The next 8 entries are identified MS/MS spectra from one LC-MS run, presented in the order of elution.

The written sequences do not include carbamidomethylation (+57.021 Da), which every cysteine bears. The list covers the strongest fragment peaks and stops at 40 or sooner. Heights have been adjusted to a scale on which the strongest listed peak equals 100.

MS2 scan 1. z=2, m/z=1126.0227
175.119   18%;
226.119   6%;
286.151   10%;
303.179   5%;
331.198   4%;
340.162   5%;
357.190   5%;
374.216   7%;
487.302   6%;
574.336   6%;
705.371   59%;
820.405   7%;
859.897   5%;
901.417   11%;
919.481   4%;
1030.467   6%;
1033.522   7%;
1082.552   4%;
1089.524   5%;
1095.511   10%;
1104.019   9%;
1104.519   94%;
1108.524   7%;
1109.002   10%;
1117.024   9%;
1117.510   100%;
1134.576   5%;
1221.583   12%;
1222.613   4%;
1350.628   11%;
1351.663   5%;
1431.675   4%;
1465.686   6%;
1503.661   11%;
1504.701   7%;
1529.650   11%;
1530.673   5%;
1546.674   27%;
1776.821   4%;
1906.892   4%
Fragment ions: y_1 175.119, y_2 303.179, y_3 374.216, y_4 487.302, y_5 574.336, y_6 705.371, y_7 820.405, y_8 919.481, y_9 1033.522, y_10 1134.576, y_11 1221.583, y_12 1350.628, y_13 1465.686, b_8 901.417, b_9 1030.467, b_13 1431.675, b_14 1546.674, y_2-NH3 286.151, y_3-NH3 357.190, y_15-NH3^2 859.897, b_2-H2O 226.119, b_14-NH3 1529.650, p-H2O^2 1117.024, p-NH3^2 1117.510
First choice: (+43.01)-SLSQGNRDESTNVDMSLAQR
Confidence: 99%
Runners-up: none close

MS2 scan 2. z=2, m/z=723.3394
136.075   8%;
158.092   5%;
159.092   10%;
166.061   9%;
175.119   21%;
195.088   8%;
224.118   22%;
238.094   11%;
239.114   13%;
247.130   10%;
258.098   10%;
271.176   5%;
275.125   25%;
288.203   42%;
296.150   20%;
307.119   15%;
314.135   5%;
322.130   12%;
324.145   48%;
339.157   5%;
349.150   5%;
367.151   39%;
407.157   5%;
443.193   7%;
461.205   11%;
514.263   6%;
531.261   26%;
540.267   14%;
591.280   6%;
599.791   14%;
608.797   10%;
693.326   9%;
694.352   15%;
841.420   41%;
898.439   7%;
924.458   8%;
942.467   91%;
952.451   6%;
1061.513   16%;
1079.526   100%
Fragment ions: y_1 175.119, y_2 288.203, y_5 694.352, y_6 841.420, y_7 942.467, y_8 1079.526, y_8^2 540.267, y_9^2 608.797, b_2 367.151, y_1-NH3 158.092, y_2-NH3 271.176, y_4-NH3 514.263, y_7-H2O 924.458, y_8-H2O 1061.513, y_8-H2O^2 531.261, y_9-H2O^2 599.791, a_2 339.157, int. HT 239.114, int. HH-CO 247.130, int. HH 275.125, int. YNE 407.157, imm. Y 136.075, imm. W 159.092
First choice: (+43.01)-WHHTFYNELR
Confidence: 99%
Runners-up: none close

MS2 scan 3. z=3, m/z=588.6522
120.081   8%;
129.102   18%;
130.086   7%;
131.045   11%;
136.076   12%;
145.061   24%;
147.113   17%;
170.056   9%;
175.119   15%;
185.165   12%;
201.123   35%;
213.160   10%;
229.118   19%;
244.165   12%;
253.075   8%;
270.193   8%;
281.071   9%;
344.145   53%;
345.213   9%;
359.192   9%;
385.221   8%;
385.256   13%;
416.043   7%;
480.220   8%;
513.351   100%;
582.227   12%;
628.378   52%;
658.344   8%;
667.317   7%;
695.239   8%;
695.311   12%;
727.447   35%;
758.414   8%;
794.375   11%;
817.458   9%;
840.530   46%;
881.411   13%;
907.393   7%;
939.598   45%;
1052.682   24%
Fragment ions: y_1 147.113, y_2 244.165, y_4 513.351, y_5 628.378, y_6 727.447, y_7 840.530, y_8 939.598, y_9 1052.682, y_15^2 817.458, b_1 131.045, y_1-H2O 129.102, y_1-NH3 130.086, b_2-H2O 170.056, b_7-NH3 695.239, b_9-NH3 907.393, int. LV-CO 185.165, int. DL-CO 201.123, int. LV 213.160, int. DL 229.118, int. LR 270.193, int. DLR 385.221, int. DNHL 480.220
First choice: (+43.01)-SGGTDNHLVLVDLRPK
Confidence: 99%
Runners-up: none close

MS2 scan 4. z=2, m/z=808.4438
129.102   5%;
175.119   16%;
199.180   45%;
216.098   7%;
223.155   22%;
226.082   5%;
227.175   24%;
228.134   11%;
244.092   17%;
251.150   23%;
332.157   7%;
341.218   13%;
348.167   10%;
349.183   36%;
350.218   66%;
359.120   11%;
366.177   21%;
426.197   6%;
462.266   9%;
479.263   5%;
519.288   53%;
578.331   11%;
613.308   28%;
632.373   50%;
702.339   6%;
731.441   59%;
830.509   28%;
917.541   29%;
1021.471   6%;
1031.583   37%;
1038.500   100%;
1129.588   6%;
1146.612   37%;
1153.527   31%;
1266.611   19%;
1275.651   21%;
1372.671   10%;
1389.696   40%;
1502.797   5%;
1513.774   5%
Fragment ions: y_1 175.119, y_3 349.183, y_4 462.266, y_5 519.288, y_6 632.373, y_7 731.441, y_8 830.509, y_9 917.541, y_10 1031.583, y_11 1146.612, y_12 1275.651, y_13 1389.696, b_2 227.175, b_3 341.218, y_3-NH3 332.157, y_11-NH3 1129.588, y_13-NH3 1372.671, a_2 199.180, int. NE-CO 216.098, int. NE-H2O 226.082, int. LN 228.134, int. NE 244.092, int. NED 359.120
First choice: ILNEDNSVVLGISSR
Confidence: 90%
Runners-up: none close
Apparently also in the isolation window: VLHIDPNVDYQFR, 2+, precursor 808.42. Ions: b_3 350.218, b_5 578.331, y_4 613.308, y_8 1038.500, y_9 1153.527, y_10 1266.611

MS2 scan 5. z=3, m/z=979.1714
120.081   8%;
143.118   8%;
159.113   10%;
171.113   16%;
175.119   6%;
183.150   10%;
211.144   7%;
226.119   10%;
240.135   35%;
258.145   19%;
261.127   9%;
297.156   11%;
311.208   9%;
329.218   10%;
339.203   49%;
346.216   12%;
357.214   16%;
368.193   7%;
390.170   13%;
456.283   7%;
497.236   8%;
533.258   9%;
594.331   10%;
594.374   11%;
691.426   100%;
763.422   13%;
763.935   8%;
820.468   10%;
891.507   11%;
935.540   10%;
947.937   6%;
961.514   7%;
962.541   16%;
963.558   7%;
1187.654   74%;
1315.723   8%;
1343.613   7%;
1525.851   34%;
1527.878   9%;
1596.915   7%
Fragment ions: y_5 594.374, y_6 691.426, y_6^2 346.216, y_7 820.468, y_8 891.507, y_9 962.541, y_11 1187.654, y_11^2 594.331, y_12 1315.723, y_14 1525.851, y_14^2 763.422, b_2 171.113, b_3 258.145, b_4 357.214, b_5 456.283, b_3-H2O 240.135, b_4-H2O 339.203, a_2 143.118, a_4 329.218, int. PL-CO 183.150, int. PL 211.144, int. QP 226.119, int. PQA 297.156, int. PQAA 368.193, int. PQAAE 497.236, imm. F 120.081
First choice: VASVVDQDSFSGFAPLQPQAAEPPPRPK
Confidence: 90%
Runners-up: none close

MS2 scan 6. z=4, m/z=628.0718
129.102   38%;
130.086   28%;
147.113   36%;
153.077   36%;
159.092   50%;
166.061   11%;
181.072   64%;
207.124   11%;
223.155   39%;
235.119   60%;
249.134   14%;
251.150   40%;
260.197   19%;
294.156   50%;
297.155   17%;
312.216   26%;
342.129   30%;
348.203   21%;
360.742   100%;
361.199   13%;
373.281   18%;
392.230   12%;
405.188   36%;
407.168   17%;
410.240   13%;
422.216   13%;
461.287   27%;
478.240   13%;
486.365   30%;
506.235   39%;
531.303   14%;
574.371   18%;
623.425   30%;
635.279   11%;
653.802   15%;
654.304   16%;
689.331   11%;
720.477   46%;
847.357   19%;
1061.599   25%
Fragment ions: y_1 147.113, y_2 260.197, y_3 373.281, y_4 486.365, y_5 623.425, y_5^2 312.216, y_6 720.477, y_6^2 360.742, y_9 1061.599, y_9^2 531.303, b_1 181.072, b_2 294.156, b_3 422.216, y_1-H2O 129.102, y_1-NH3 130.086, b_3-NH3 405.188, a_1 153.077, int. PH-CO 207.124, int. HL-CO 223.155, int. PH 235.119, int. HL 251.150, int. PED 342.129, int. PHL 348.203, int. PDHG 407.168, int. PHLL 461.287, int. PDHGV 506.235, int. PHLLL 574.371, imm. W 159.092
First choice: (+43.01)-HIQFTSWPDHGVPEDPHLLLK
Confidence: 99%
Runners-up: none close

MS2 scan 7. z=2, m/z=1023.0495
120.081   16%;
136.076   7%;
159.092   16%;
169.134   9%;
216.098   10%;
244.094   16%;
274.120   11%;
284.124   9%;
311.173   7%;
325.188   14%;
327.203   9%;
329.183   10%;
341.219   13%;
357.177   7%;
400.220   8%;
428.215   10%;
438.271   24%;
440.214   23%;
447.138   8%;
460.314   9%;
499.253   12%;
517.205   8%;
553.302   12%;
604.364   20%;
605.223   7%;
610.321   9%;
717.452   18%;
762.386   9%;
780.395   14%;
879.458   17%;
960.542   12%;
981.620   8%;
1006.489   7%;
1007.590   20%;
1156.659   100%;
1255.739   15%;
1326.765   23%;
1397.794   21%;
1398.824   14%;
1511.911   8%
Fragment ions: y_4 460.314, y_6 604.364, y_7 717.452, y_9 960.542, y_11 1156.659, y_12 1255.739, y_13 1326.765, y_14 1397.794, b_3-H2O 274.120, b_6-H2O 517.205, int. QD-CO 216.098, int. QD 244.094, int. PVQ 325.188, int. ALAA 327.203, int. QDL 357.177, int. PVQD 440.214, int. PVQDL 553.302, int. PVQDLG 610.321, imm. F 120.081
First choice: GSFN(+0.98)GALAAVPVQDLGSTVIK
Confidence: 90%
Runners-up: none close

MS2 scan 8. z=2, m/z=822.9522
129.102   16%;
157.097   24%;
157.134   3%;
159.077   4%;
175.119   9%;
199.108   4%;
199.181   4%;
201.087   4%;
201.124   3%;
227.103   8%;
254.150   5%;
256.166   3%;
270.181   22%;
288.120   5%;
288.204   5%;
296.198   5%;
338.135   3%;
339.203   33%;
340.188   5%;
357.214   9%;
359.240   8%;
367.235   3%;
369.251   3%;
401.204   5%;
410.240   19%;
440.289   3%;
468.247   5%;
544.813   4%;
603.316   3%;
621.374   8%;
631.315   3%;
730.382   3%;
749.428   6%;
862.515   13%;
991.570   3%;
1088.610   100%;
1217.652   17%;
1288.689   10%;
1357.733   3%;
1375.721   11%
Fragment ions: y_1 175.119, y_2 288.204, y_3 359.240, y_5 621.374, y_6 749.428, y_7 862.515, y_9 1088.610, y_9^2 544.813, y_10 1217.652, y_11 1288.689, y_12 1375.721, b_1 157.097, b_2 270.181, b_3 357.214, b_3-H2O 339.203, b_4-H2O 410.240, a_1 129.102, int. SA 159.077, int. EP-CO 199.108, int. AE 201.087, int. LS 201.124, int. EP 227.103, int. SAE 288.120, int. PEL 340.188, int. LSAE 401.204, int. PELQ 468.247, int. PELQYV 730.382
First choice: (+43.01)-LLSAEPELQYVALR
Confidence: 99%
Runners-up: none close

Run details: The origin of the sample is Homo sapiens. Experimental condition: clinical group: histologically normal; time: adult; material: monocytes; extract: basic reversed-phase peptide fractionation; method: basic reversed-phase fractionation, LTQ Orbitrap Elite; fraction: 23. These are HCD spectra.